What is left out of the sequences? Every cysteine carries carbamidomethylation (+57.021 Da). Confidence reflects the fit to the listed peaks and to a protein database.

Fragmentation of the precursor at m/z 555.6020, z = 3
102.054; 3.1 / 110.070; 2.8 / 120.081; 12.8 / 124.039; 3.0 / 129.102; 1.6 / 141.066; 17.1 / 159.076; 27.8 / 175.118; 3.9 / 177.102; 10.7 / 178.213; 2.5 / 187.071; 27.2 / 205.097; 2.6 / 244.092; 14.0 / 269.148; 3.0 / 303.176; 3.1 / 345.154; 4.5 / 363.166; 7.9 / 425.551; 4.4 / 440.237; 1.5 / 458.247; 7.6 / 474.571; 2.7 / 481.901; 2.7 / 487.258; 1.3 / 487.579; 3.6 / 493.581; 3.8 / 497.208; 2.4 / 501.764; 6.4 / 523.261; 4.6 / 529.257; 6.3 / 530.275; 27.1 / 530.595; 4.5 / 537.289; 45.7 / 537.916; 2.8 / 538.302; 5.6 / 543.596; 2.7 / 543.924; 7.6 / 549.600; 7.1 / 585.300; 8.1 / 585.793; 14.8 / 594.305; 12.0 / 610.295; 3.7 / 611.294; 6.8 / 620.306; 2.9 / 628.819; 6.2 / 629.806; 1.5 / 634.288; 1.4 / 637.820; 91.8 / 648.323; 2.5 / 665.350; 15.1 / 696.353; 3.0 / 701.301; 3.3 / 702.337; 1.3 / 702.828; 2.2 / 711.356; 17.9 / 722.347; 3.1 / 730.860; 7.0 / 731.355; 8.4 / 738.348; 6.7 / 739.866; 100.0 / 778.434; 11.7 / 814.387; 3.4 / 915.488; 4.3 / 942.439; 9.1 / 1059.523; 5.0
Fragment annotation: 175.118 -> y1 +R, 303.176 -> y2 +Q, 440.237 -> y3 +H, 537.289 -> y4 +P, 269.148 -> y4²⁺, 665.350 -> y5 +Q, 778.434 -> y6 +L, 915.488 -> y7 +H, 458.247 -> y7²⁺, 501.764 -> y8²⁺ +S, 530.275 -> y9²⁺ +G, 594.305 -> y10²⁺ +Q, 637.820 -> y11²⁺ +S, 711.356 -> y12²⁺ +F, 474.571 -> y12³⁺, 739.866 -> y13²⁺ +G, 493.581 -> y13³⁺, 187.071 -> b2 +GE, 244.092 -> b3 +G, 648.323 -> y5-NH3, 585.300 -> y10-H2O²⁺, 585.793 -> y10-NH3²⁺, 628.819 -> y11-H2O²⁺, 730.860 -> y13-H2O²⁺, 731.355 -> y13-NH3²⁺, 159.076 -> a2, 549.600 -> p-H2O³⁺, 177.102 -> GF-CO internal, 205.097 -> GF internal, 345.154 -> FSQ-H2O internal, 363.166 -> FSQ internal, 102.054 -> E immonium, 110.070 -> H immonium, 120.081 -> F immonium
Leading candidate: GEGFSQGSHLQPHQR
Assignment confidence: firm
Mods: none | Calculated mass: 1663.7815 Da | Bonds covered: 13 of 14 | Cleavage: one end was not made by the enzyme | Residues the ladder does not order: G1-E2

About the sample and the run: The sample: run type: standard; material: synthetic tryptic peptide pool. Fragmentation was carried out by HCD, with Orbitrap Fusion ETD as the instrument. Origin: chemical peptide synthesis.